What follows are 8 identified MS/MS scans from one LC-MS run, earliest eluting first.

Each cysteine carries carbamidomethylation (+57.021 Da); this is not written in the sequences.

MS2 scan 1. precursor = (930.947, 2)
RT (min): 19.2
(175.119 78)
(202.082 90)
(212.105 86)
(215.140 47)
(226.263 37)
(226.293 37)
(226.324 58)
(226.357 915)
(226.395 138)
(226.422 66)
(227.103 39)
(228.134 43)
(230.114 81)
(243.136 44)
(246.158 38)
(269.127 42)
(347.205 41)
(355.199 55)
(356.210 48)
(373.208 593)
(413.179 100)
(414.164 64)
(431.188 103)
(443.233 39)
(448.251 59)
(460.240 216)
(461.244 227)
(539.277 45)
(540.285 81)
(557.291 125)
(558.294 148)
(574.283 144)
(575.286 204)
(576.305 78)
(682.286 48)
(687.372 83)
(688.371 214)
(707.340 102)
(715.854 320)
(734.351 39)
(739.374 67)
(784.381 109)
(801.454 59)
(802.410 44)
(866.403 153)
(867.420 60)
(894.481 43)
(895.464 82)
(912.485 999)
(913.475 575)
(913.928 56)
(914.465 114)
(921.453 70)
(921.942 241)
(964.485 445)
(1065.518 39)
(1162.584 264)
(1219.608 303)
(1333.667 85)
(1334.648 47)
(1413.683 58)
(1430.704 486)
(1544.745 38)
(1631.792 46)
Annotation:
y1 +R	175.119
y2 +A	246.158
y3 +T	347.205
y4 +T	448.251
y5 +Q	576.305
y6 +Y	739.374
y8 +PQ	964.485
y10 +PT	1162.584
y11 +G	1219.608
y13 +PN	1430.704
y13++	715.854
y14 +N	1544.745
y15 +S	1631.792
b2 +QT	230.114
b4 +SN	431.188
y5-H2O	558.294
y13-NH3	1413.683
y13-NH3++	707.340
b2-H2O	212.105
b4-H2O	413.179
b4-NH3	414.164
b7-NH3	682.286
parent-H2O++	921.942
internal PNG	269.127
Top hit: QTSNPNGPTPQYQTTAR, probability 0.99

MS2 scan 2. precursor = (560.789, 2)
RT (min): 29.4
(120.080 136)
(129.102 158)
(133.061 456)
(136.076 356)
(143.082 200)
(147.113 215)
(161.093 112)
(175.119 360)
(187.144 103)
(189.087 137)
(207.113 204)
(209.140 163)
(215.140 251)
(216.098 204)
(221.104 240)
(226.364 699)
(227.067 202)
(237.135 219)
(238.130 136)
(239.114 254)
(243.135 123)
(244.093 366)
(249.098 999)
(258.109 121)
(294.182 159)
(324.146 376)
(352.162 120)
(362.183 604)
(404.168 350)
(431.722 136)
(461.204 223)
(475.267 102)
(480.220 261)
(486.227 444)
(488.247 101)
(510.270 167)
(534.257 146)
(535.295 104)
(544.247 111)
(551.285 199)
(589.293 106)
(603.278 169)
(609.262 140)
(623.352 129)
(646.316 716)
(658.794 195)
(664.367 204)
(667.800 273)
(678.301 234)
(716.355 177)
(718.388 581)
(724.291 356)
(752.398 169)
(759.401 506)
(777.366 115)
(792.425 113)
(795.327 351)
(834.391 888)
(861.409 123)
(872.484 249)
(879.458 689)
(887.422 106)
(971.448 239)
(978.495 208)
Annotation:
y1 +R	175.119
y4 +SPE	488.247
y5 +T	589.293
y6 +G	646.316
y7 +L	759.401
y8 +L	872.484
b2 +(pyro)-QH	249.098
b3 +L	362.183
b4 +L	475.267
a2	221.104
Top hit: (pyro)-QHLLGTSPER, probability 0.99
Likely interfering peptide: HVDQEDAIEAYHGVCQTNR [z=4] - b2 237.135, b3 352.162, b4 480.220, b5 609.262, y5 678.301, b6 724.291, y6 777.366, b7 795.327, y7 834.391, y8 971.448

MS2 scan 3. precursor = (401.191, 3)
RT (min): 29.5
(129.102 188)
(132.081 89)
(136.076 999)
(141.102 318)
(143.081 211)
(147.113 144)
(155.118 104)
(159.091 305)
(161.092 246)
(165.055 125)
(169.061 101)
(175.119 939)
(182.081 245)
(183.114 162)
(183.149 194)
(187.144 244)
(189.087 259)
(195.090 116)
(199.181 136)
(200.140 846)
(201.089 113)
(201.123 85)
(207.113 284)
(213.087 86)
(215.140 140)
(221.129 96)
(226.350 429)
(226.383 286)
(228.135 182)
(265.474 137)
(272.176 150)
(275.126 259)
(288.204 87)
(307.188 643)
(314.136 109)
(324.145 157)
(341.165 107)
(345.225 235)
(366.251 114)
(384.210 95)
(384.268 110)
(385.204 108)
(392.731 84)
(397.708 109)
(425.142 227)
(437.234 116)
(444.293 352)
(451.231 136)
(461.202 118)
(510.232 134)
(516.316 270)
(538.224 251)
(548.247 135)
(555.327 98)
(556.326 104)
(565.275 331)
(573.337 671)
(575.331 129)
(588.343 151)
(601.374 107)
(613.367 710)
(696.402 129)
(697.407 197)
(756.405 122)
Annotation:
y1 +R	175.119
y3 +FE	451.231
y4 +N	565.275
b2 +GH	195.090
b4 +DD	425.142
b5 +I	538.224
y4-NH3	548.247
a5	510.232
Top hit: GHDDIVNFER, probability 0.90

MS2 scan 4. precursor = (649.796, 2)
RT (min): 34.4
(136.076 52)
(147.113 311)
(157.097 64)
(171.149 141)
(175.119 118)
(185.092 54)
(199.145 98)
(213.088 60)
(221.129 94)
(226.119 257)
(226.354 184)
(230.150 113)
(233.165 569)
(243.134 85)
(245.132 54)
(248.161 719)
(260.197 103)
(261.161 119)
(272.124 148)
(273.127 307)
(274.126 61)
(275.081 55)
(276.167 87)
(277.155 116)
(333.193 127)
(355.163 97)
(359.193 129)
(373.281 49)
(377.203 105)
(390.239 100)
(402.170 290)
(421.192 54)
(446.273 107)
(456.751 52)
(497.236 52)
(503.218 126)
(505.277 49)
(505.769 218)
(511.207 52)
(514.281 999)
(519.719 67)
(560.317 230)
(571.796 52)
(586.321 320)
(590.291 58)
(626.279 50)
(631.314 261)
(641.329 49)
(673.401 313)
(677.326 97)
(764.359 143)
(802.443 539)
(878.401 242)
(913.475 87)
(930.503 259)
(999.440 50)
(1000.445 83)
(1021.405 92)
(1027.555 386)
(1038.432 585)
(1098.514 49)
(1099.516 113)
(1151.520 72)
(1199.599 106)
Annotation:
y1 +K	147.113
y2 +W	333.193
y4 +QE	590.291
y5 +S	677.326
y6 +S	764.359
y7 +N	878.401
y8 +C	1038.432
y8++	519.719
y9 +L	1151.520
b2 +FL	261.161
b3 +C	421.192
y8-NH3	1021.405
y8-NH3++	511.207
a2	233.165
Top hit: FLCNSSQEWK, probability 0.99

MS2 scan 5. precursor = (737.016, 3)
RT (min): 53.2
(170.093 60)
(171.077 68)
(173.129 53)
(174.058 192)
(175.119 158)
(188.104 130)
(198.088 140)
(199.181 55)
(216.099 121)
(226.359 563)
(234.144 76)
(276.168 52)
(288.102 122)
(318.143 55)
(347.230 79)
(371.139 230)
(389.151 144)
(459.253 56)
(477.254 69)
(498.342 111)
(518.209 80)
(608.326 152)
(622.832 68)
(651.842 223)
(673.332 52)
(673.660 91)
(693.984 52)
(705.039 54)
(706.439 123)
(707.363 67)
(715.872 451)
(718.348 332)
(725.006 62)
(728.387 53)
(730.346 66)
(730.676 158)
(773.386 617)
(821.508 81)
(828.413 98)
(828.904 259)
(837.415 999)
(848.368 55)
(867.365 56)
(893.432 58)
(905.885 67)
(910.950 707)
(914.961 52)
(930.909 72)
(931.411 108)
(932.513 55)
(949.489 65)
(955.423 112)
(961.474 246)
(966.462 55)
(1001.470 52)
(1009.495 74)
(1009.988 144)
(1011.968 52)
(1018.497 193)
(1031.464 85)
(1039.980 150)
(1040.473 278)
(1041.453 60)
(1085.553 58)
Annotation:
y1 +R	175.119
y4 +PLL	498.342
y11++	608.326
y12++ +S	651.842
y13++ +Q	715.872
y14++ +D	773.386
y15++ +Q	837.415
y16++ +F	910.950
y17++ +T	961.474
y18++ +N	1018.497
b1 +(ac)-M	174.058
b2 +N	288.102
b3 +T	389.151
y13-NH3++	707.363
y15-H2O++	828.413
y15-NH3++	828.904
y18-H2O++	1009.495
y18-NH3++	1009.988
b3-H2O	371.139
b4-H2O	518.209
internal NT-CO	188.104
internal NT-H2O	198.088
internal NT	216.099
Top hit: (ac)-MNTFQDQSGSSSNREPLLR, probability 0.99

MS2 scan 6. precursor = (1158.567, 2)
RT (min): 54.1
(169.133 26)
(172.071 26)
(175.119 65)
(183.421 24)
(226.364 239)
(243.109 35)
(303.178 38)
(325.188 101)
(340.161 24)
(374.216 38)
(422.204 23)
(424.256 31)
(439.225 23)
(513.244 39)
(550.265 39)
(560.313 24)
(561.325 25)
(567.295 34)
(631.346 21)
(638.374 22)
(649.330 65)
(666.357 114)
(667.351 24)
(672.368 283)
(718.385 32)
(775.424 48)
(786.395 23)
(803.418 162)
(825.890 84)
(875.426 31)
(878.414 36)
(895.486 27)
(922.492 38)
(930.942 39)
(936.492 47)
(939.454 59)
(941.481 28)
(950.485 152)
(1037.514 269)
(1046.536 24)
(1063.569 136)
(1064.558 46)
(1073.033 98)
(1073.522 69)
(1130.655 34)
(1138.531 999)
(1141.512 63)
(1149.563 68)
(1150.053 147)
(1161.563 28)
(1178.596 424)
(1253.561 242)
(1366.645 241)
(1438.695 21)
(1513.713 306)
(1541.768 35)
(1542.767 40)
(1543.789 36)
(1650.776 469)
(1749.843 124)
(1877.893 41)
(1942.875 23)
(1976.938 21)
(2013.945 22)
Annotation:
y1 +R	175.119
y3 +GA	303.178
y4 +A	374.216
y6 +SV	560.313
y7 +A	631.346
y8 +S	718.385
y9 +C	878.414
y11 +PY	1138.531
y12 +D	1253.561
y13 +L	1366.645
y14 +F	1513.713
y15 +H	1650.776
y15++	825.890
y16 +V	1749.843
y16++	875.426
y17 +Q	1877.893
y17++	939.454
y19++ +PV	1037.514
y20++ +A	1073.033
b2 +GN	172.071
b3 +A	243.109
b4 +P	340.161
b5 +V	439.225
b6 +Q	567.295
b7 +V	666.357
b8 +H	803.418
b9 +F	950.485
b10 +L	1063.569
b11 +D	1178.596
b19	2013.945
y17-NH3++	930.942
b5-NH3	422.204
b6-NH3	550.265
b7-NH3	649.330
b8-NH3	786.395
b10-NH3	1046.536
b11-NH3	1161.563
a8	775.424
a9	922.492
parent-H2O++	1149.563
parent-NH3++	1150.053
internal PVQ	325.188
internal PVQV	424.256
internal HFLD	513.244
Top hit: GNAPVQVHFLDPYCSASVAGAR, probability 0.99

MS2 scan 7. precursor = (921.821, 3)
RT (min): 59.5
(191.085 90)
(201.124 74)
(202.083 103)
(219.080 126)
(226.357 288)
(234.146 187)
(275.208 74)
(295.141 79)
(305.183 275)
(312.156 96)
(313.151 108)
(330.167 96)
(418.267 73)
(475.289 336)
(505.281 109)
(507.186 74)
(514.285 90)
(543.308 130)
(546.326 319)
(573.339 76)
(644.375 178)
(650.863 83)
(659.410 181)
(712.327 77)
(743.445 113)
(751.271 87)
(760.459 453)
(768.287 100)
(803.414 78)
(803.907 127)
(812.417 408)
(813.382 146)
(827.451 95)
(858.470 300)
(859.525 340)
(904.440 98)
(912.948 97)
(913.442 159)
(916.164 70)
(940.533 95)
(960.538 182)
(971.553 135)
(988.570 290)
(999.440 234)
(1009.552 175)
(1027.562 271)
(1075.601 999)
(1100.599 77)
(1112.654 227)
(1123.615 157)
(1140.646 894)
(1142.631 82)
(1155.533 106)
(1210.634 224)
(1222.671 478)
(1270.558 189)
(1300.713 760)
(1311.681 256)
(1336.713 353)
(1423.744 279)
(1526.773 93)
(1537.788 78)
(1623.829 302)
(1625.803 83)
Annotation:
y2 +KK	275.208
y8	960.538
y10 +SY	1210.634
y11 +T	1311.681
y13 +SQ	1526.773
y14 +P	1623.829
y14++	812.417
b2 +SM	219.080
b7	827.451
b8 +L	940.533
b9 +S	1027.562
b9++	514.285
b10 +L	1140.646
y14-H2O++	803.414
y14-NH3++	803.907
b9-H2O	1009.552
b9-H2O++	505.281
a2	191.085
a10	1112.654
internal PSQ-H2O	295.141
internal ELS-H2O	312.156
internal PSQ	313.151
internal ELS	330.167
Top hit: SMLRPLELSLPSQTSYSENEILKK, probability 0.90
Likely interfering peptide: MSSNSNFSEVTLAGLASK [z=2] - y2 234.146, y3 305.183, y4 418.267, y5 475.289, b5 507.186, y6 546.326, y7 659.410, y8 760.459, y9 859.525, y10 988.570, y11 1075.601, y12 1222.671, y13 1336.713, y14 1423.744, y15 1537.788

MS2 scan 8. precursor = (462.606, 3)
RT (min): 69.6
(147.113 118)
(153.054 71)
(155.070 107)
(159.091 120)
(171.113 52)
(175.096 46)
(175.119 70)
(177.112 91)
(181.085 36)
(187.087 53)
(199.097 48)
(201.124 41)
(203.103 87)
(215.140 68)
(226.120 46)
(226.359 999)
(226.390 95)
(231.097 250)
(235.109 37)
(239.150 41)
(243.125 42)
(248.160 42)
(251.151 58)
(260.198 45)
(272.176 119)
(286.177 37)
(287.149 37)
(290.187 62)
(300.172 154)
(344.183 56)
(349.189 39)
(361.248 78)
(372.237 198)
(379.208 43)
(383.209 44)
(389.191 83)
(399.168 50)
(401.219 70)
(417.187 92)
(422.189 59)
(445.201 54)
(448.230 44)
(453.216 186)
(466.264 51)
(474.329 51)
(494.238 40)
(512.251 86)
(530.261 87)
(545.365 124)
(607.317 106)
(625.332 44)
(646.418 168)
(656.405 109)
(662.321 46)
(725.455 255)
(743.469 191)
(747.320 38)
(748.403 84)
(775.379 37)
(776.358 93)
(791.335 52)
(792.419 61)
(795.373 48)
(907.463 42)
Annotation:
y1 +K	147.113
y2 +I	260.198
y3 +T	361.248
y4 +I	474.329
y5 +A	545.365
y6 +T	646.418
y7 +P	743.469
y7++	372.237
b2 +LW	300.172
b3 +T	401.219
b4 +E	530.261
y7-H2O	725.455
b3-H2O	383.209
b4-H2O	512.251
b5-H2O	625.332
a2	272.176
internal TAI	286.177
internal TEI	344.183
W immonium	159.091
Top hit: LWTEIPTAITIK, probability 0.99

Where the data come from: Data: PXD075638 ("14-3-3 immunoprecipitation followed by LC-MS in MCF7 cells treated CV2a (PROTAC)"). Source organism: Homo sapiens. Sample conditions: strain: MCF7; material: cells; extract: pan-14-3-3 immunoprecipitation. Digestion was done with trypsin. The mass spectrometer used was Orbitrap Exploris 480, with HCD as the fragmentation method.